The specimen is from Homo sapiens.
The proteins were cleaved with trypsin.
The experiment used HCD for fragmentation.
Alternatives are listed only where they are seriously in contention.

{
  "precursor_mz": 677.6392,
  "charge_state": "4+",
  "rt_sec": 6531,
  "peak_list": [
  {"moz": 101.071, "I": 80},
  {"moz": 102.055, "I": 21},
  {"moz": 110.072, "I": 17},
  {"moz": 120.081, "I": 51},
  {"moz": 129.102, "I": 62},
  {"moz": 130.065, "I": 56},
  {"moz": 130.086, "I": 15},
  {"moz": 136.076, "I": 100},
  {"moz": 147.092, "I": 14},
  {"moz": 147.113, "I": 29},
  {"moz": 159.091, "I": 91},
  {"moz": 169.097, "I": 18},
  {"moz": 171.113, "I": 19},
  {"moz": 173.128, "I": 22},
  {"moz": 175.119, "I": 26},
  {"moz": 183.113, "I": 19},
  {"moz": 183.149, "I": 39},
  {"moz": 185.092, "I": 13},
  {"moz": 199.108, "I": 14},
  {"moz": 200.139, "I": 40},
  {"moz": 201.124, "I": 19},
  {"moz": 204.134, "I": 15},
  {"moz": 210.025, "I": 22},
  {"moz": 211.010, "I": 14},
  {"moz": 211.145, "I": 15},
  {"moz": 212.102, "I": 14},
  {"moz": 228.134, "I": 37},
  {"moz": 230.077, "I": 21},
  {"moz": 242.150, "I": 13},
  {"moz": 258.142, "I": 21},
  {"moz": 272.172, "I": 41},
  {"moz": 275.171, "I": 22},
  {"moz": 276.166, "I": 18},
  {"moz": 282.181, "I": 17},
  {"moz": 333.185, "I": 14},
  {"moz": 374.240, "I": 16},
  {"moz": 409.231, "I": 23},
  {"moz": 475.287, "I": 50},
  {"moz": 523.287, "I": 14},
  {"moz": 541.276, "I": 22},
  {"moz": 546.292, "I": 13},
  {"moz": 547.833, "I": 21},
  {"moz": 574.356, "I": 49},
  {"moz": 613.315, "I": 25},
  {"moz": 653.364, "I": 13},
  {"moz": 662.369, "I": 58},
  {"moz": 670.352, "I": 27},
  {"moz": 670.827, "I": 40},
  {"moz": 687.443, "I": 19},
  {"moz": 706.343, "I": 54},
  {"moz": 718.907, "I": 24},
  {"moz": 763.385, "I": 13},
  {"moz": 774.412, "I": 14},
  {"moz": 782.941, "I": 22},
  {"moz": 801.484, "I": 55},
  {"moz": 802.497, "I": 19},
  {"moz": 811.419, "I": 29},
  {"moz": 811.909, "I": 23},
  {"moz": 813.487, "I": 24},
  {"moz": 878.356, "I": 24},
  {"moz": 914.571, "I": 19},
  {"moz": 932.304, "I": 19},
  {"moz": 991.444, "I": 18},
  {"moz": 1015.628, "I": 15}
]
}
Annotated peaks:
101.071	imm. Q
102.055	imm. E
129.102	y1-H2O
130.086	y1-NH3
147.113	y1
258.142	y2-NH3
275.171	y2
282.181	PAL internal
374.240	y3
475.287	y4
547.833	b10++
574.356	y5
653.364	b12-H2O++
662.369	b12++
687.443	y6
718.907	b13++
782.941	b14++
801.484	y7
813.487	b7
914.571	y8
1015.628	y9
Ranked matches:
* KLKQEVSPALNN(+0.98)LQQTLNIVTVQK	low, 55%
* KLKQEVSPALN(+0.98)NLQQTLNIVTVQK	low, 45%
Protein: Laminin subunit alpha-3 (LAMA3, Q16787); Protein's organism: Homo sapiens